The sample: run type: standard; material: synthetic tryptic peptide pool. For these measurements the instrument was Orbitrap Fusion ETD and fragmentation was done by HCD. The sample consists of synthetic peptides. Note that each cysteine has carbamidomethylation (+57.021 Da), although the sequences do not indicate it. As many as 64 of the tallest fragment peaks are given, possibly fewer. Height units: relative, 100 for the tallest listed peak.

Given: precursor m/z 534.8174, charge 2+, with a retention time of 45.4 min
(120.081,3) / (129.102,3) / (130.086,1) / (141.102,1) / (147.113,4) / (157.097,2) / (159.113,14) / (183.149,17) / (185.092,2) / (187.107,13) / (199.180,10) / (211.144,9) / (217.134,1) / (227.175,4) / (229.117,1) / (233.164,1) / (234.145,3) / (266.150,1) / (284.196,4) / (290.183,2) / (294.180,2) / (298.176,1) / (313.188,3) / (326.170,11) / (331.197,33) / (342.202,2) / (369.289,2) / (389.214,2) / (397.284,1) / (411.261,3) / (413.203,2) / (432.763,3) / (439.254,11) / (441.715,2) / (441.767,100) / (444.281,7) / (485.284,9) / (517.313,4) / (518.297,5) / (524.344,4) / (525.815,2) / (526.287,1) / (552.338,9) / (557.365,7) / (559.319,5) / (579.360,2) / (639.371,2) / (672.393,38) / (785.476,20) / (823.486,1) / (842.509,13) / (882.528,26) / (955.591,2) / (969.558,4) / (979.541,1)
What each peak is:
441.767	y8++
672.393	y6
331.197	y3
882.528	y8
785.476	y7
183.149	internal PL-CO
159.113	a2
187.107	b2
326.170	internal PLD
439.254	internal PLDL
199.180	internal LL-CO
211.144	internal PL
552.338	internal PLDLL
485.284	y9++
444.281	y4
557.365	y5
969.558	y9
227.175	internal LL
147.113	y1
234.145	y2
129.102	y1-H2O
411.261	internal LLPS
432.763	y8-H2O++
313.188	y3-H2O
185.092	internal SP
342.202	internal LDL
157.097	internal SP-CO
413.203	internal SPLD
525.815	prec-H2O++
229.117	internal LD
298.176	internal SPL
266.150	b3-H2O
130.086	y1-NH3
Top candidate: VSPLDLLPSK (confidence 99%)
Molecular formula: C49H85N11O15
Theoretical neutral mass: 1067.6227 Da
Explained intensity: 85%
Bond coverage: 9 of 9
Precursor neutral mass: 1067.620 Da
Cleavage: one end was not made by the enzyme
Order taken from the database: none